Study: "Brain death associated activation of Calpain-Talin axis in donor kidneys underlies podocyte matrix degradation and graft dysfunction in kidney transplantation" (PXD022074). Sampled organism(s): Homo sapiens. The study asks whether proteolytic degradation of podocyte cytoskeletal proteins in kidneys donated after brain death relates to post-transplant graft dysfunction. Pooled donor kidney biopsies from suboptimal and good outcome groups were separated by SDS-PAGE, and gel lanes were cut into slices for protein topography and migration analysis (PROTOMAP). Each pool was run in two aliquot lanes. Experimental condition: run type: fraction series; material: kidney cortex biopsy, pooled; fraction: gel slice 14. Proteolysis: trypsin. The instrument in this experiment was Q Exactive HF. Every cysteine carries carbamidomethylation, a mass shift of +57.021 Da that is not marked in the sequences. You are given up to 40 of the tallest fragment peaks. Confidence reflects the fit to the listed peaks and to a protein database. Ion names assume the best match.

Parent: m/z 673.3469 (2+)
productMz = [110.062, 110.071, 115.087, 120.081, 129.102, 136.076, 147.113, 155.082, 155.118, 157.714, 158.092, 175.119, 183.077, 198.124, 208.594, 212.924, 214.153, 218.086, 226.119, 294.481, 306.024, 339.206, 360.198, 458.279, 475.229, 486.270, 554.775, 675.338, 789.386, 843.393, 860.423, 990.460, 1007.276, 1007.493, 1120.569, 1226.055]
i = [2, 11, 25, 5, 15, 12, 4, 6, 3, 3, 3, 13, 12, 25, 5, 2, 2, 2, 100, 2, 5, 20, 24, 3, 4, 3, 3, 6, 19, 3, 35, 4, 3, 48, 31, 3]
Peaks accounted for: {"226.119": "b2", "1007.493": "y9", "860.423": "y8", "1120.569": "y10", "198.124": "a2", "360.198": "y3", "339.206": "b3", "789.386": "y7", "175.119": "y1", "675.338": "y6", "120.081": "imm. F", "990.460": "y9-NH3", "475.229": "y4", "158.092": "y1-NH3", "843.393": "y8-NH3", "486.270": "b4", "458.279": "a4"}
Shortlist:
1. (+26.02)-AQIFANTVDNAR | 85%
Modified residues: an acetaldehyde adduct on the N-terminus
Precursor mass error: +0.5 ppm
Matched intensity: 74%
Backbone bonds with an ion: 8 of 11
Measured neutral mass: 1344.679 Da